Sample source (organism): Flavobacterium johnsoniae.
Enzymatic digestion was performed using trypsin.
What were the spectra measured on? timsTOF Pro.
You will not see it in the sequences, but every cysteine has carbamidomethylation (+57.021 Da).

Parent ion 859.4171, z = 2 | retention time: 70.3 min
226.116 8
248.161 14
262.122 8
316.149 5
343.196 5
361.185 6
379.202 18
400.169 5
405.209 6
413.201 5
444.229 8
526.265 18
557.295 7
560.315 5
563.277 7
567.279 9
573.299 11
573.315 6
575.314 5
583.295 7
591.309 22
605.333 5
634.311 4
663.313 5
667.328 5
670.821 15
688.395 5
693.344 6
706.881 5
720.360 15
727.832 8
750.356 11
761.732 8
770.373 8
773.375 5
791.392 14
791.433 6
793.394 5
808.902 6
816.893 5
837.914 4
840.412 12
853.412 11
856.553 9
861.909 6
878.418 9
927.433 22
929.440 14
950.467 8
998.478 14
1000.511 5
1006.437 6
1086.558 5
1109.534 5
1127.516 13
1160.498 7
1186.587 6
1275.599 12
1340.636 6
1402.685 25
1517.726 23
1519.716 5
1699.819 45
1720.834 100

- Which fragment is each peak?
  y2 at 248.161, y3 at 379.202, y4 at 526.265, y7 at 840.412, y8 at 927.433, y9 at 998.478, y10 at 1127.516, y12 at 1402.685, y13 at 1517.726, y14++ at 808.902, b3 at 316.149, b5 at 591.309, b6 at 720.360, b7 at 791.392, b8 at 878.418, y3-H2O at 361.185, y12-NH3++ at 693.344, y13-H2O++ at 750.356, b5-H2O at 573.299, b7-H2O at 773.375, internal VDK at 343.196

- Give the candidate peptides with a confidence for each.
  TVDKFEASAGWFMTK (near certain, 99%)

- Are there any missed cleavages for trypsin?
  After K4; 1 in total.